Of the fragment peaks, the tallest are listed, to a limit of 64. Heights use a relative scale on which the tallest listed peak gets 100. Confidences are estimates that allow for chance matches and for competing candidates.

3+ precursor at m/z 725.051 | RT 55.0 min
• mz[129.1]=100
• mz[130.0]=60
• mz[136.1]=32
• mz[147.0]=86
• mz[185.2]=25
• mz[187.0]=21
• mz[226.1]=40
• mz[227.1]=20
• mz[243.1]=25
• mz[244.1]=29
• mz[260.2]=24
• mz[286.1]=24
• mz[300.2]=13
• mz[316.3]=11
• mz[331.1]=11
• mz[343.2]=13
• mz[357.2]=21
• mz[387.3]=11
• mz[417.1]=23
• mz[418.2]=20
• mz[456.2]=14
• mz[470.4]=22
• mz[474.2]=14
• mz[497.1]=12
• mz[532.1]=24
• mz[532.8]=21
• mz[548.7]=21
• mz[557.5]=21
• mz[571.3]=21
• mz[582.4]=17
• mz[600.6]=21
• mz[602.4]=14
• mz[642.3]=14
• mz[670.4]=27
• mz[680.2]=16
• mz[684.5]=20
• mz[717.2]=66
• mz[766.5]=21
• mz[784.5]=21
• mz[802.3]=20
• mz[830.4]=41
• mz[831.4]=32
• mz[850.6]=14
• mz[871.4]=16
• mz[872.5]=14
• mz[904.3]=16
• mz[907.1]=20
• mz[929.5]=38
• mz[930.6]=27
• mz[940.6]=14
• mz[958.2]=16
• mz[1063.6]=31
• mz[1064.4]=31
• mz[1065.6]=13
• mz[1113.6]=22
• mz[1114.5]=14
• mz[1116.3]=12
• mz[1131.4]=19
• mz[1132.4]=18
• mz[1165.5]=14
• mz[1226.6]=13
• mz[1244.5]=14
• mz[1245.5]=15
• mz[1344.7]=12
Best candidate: NKPSGTETNDSLVLDKLTLQ
Match confidence: very high
PTMs: none
Elemental formula: C92H157N25O35
Cleavages seen: 10 of 19
Organism: Xenopus laevis
Neutral mass: 2172.131 Da
Stretches of unproven order: N1-T8, N9-S11
Ion assignments:
y1-H2O 129.1
y1 147.0
b2-NH3 226.1
y2 260.2
y3-H2O 343.2
y4 474.2
y5 602.4
y12^2+ 680.2
y6 717.2
y7 830.4
b16^2+ 850.6
b17^2+ 907.1
y8 929.5
y8 13C 930.6
b11 1131.4
b12-H2O or y11-H2O 1226.6
b12 1244.5

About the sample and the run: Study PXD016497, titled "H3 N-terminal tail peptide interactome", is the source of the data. Sample: Xenopus laevis. Sample conditions: material: egg extract; extract: biotinylated H3.3 N-terminal tail peptide pull-down, streptavidin beads. Digest: trypsin. The fragmentation method was HCD, and the measurements were made on Orbitrap Fusion. The fragment scans are low resolution (about ±0.5 m/z).